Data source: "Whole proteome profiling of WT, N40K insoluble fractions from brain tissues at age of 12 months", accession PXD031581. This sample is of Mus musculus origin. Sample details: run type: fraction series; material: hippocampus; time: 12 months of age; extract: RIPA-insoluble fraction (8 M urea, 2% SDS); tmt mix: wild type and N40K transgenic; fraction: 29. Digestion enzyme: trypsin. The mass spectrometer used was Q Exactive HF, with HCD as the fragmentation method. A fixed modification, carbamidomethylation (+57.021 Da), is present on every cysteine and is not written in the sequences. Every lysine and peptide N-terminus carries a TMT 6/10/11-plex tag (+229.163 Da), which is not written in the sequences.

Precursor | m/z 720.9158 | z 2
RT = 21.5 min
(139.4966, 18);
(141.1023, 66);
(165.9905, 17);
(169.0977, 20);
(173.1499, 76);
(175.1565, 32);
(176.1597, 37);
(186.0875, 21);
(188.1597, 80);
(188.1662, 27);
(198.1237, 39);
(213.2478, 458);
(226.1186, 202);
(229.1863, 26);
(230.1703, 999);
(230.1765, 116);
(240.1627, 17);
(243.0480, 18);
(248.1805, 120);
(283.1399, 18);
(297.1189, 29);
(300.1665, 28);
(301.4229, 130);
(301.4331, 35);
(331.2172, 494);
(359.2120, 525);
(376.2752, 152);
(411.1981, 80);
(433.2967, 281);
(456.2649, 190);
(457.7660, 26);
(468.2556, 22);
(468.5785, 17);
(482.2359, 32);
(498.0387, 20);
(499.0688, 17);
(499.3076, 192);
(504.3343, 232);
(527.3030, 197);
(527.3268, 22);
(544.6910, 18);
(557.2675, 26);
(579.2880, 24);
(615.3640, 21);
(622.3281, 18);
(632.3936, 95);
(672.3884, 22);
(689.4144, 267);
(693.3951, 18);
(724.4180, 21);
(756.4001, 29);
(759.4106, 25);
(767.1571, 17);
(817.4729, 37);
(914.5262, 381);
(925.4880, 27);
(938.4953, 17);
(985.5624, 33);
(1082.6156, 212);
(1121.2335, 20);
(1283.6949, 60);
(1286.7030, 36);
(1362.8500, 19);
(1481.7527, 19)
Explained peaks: {"y1 +K": 376.2752, "y2 +G": 433.2967, "y3 +A": 504.3343, "y4 +Q": 632.3936, "y5 +G": 689.4144, "y6 +Q": 817.4729, "y7 +P": 914.5262, "y7 2+": 457.7660, "y8 +A": 985.5624, "y9 +P": 1082.6156, "b1 +E": 359.2120, "b2 +P": 456.2649, "b3 +A": 527.3030, "y4-NH3": 615.3640, "y5-NH3": 672.3884, "a1": 331.2172, "a3": 499.3076, "internal PA-CO": 141.1023, "internal PA": 169.0977, "internal QG": 186.0875, "internal PQ-CO": 198.1237, "internal PQ": 226.1186, "internal PQG": 283.1399, "internal PQGQ": 411.1981, "internal PQGQA": 482.2359, "internal PAPQGQ": 579.2880, "cleaved tag": 230.1703}
Ranked matches: {"EPAPQGQAGK": "very high"}
Modifications: only the fixed ones
Formula: C57[13C]8H107N15[15N]2O19
Precursor error: +2.2 ppm
Backbone bonds with an ion: 9 of 9
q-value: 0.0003
Precursor neutral mass: 1439.817 Da
Order not shown by the fragments: none